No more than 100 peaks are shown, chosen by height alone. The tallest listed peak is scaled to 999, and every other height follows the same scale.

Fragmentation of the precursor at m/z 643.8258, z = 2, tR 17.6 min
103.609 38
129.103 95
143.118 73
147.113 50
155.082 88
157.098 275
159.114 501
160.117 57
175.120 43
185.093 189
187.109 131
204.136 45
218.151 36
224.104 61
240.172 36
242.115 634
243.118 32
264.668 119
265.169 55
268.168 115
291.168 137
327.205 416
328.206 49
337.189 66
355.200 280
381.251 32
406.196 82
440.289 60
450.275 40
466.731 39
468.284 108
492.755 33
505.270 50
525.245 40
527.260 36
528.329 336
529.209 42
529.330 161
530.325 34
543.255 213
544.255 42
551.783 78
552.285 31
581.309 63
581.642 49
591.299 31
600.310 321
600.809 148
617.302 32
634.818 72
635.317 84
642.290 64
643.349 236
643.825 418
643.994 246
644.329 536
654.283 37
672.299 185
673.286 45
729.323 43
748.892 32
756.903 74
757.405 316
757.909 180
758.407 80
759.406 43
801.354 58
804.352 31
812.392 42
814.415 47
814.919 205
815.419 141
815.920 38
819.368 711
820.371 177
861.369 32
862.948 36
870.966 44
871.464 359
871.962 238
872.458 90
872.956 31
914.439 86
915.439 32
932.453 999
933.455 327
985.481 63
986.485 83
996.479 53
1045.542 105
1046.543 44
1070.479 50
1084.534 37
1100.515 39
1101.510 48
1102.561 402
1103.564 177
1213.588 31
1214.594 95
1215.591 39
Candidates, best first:
- SPGIIFEHDSGK (secure)
Chemical formula: C57H87N15O19 | Calculated mass: 1285.6303 Da | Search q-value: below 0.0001 | From protein: DNA-directed RNA polymerase subunit beta (rpoB, A0A4P6HLU9) | Protein positions: 151-162 | Residues the ladder does not order: none
Fragment annotation: 147.113 y1; 204.136 y2; 291.168 y3; 406.196 y4; 543.255 y5; 672.299 y6; 819.368 y7; 932.453 y8; 466.731 y8++; 1045.542 y9; 1102.561 y10; 551.783 y10++; 600.310 y11++; 185.093 b2; 242.115 b3; 355.200 b4; 468.284 b5; 996.479 b9; 129.103 y1-H2O; 187.109 y2-NH3; 525.245 y5-H2O; 654.283 y6-H2O; 801.354 y7-H2O; 914.439 y8-H2O; 591.299 y11-H2O++; 224.104 b3-H2O; 337.189 b4-H2O; 450.275 b5-H2O; 157.098 a2; 327.205 a4; 440.289 a5; 634.818 precursor-H2O++; 635.317 precursor-NH3++; 643.825 precursor++; 155.082 internal-PG; 268.168 internal-PGI; 381.251 internal-PGII; 529.209 internal-FEHD; 243.118 b3 13C; 328.206 a4 13C; 544.255 y5 13C; 552.285 y10++ 13C; 600.809 y11++ 13C; 644.329 precursor++ 13C; 820.371 y7 13C; 915.439 y8-H2O 13C; 933.455 y8 13C; 1046.543 y9 13C; 1103.564 y10 13C

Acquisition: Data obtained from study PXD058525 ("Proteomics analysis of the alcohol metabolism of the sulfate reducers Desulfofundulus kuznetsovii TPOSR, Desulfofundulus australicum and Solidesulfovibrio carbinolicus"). Recorded for this sample: material: cells; genotype: wild type; treatment: electron donor: ethanol; dose: 20 mM; medium: sulfate basal medium with cobalt and vitamin B12; time: mid-exponential phase. Proteins were subjected to digestion with trypsin. The instrument in this experiment was Orbitrap Exploris 480; ions were fragmented by HCD.